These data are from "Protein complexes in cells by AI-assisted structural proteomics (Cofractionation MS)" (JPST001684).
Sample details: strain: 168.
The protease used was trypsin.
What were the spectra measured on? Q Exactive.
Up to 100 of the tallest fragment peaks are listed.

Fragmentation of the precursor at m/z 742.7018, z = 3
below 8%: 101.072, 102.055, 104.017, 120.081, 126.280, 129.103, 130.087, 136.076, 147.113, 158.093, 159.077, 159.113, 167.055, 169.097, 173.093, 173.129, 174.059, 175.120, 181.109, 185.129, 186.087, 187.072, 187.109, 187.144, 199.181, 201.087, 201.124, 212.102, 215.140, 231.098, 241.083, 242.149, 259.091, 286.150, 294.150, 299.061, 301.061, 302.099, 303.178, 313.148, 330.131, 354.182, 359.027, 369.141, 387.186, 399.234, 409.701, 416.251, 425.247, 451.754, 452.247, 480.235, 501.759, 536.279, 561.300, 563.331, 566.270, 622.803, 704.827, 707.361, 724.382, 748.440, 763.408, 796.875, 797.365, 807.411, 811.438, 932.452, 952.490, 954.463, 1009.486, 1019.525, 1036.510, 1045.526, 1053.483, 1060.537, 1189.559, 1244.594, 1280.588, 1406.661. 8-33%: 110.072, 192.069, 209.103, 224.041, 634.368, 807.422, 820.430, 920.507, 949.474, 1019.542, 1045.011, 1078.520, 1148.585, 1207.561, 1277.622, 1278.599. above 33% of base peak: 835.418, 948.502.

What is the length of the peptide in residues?
19 amino acid residues.

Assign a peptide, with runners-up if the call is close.
  HADRLNQIAEEEGEAFLQR [99%]

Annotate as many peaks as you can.
101.072 imm(Q)
102.055 imm(E)
110.072 imm(H)
120.081 imm(F)
158.093 y1-NH3
159.077 AD-CO internal
173.093 AE-CO internal
175.120 y1
181.109 a2
185.129 IA internal
187.072 AD internal
201.087 AE internal
209.103 b2
231.098 EE-CO internal
241.083 EE-H2O internal
242.149 QI internal
259.091 EE internal
286.150 y2-NH3
303.178 y2
330.131 AEE internal
354.182 b6++
399.234 y3-NH3
409.701 b7-NH3++
480.235 b4
501.759 b9-NH3++
563.331 y4
634.368 y5
707.361 b6
763.408 y6
796.875 b14++
807.422 a7
820.430 y7
835.418 b7
920.507 a8
932.452 y8-NH3
948.502 b8
949.474 y8
1009.486 y17++
1019.542 b9
1036.510 y18-NH3++
1045.011 y18++
1078.520 y9
1148.585 b10
1189.559 y10-H2O
1207.561 y10
1277.622 b11
1278.599 y11
1406.661 b12

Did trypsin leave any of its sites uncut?
1 found, after R4.

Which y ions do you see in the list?
y1, y2, y4, y5, y6, y7, y8, y9, y10, y11, y17 and y18.

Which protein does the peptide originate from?
Ribulokinase (araB, P94524), residues 131 to 149.

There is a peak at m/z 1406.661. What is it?
m/z: 1406.661 | Ion: b12 | Description: the first 12 residues (HADRLNQIAEEE), charge 1+